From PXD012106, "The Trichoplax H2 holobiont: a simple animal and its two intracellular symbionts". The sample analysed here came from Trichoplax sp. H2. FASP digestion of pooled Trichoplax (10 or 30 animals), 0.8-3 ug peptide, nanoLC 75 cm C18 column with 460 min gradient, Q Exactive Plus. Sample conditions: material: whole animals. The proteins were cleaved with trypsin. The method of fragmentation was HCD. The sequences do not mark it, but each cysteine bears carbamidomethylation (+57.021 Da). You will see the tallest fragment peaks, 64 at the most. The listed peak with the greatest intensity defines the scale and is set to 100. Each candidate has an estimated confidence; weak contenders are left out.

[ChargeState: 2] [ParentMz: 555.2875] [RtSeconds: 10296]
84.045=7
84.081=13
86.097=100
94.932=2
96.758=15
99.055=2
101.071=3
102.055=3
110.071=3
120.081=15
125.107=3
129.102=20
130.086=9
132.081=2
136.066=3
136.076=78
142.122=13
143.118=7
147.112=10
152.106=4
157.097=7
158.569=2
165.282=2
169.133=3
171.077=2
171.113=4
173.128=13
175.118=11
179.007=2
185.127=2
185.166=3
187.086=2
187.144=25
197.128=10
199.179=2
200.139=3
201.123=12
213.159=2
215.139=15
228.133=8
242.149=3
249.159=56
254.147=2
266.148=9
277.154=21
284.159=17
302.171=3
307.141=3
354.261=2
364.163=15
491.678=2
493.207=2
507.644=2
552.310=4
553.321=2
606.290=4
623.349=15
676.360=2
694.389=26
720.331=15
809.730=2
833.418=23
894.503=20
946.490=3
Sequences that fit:
1. YLLNLEGCK: 99%
Theoretical neutral mass: 1108.5587 Da | Precursor mass error: +1.6 ppm | Intensity explained: 57% | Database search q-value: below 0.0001 | Residues whose order the peaks leave open: none
Assignments:
| m/z | ion |
|---|---|
| 84.05 | immonium E-H2O |
| 84.08 | immonium K-NH3 |
| 86.10 | immonium L/I |
| 102.06 | immonium E |
| 129.10 | y1-H2O |
| 130.09 | y1-NH3 |
| 136.08 | immonium Y |
| 147.11 | y1 |
| 200.14 | int(LN-CO) |
| 228.13 | int(LN) |
| 249.16 | a2 |
| 277.15 | b2 |
| 307.14 | y2 |
| 364.16 | y3 |
| 493.21 | y4 |
| 606.29 | y5 |
| 720.33 | y6 |
| 833.42 | y7 |
| 946.49 | y8 |
Probable co-eluting peptide: LTSLAATIYR/2 at m/z 554.82, with y1 175.12, b2 215.14, b3 302.17, y4 552.31, y5 623.35, y6 694.39, y8 894.50